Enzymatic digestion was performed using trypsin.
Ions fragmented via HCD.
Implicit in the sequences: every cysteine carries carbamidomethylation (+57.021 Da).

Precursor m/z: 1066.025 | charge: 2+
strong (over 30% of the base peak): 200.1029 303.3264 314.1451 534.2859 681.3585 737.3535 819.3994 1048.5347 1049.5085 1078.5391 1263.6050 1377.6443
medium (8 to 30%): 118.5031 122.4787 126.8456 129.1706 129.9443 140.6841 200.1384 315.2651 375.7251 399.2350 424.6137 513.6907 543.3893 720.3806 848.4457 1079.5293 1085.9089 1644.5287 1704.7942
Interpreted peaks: 720.38 is y7; 848.45 is y8 +Q; 1078.54 is y10 +TE; 1263.61 is y12 +GQ; 1377.64 is y13 +N; 1704.79 is y16 +NNV; 200.10 is b2 +AQ; 314.15 is b3 +N; 737.35 is b7-NH3
Sequences that fit: {"AQNINNVNGQTEQTNTSGIK": 0.90}
Chemical formula: C85H143N29O35
Calculated monoisotopic mass: 2130.0301 Da
Explained intensity: 44%
Cleavages seen: 8 of 19
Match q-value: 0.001
Measured neutral mass: 2130.035 Da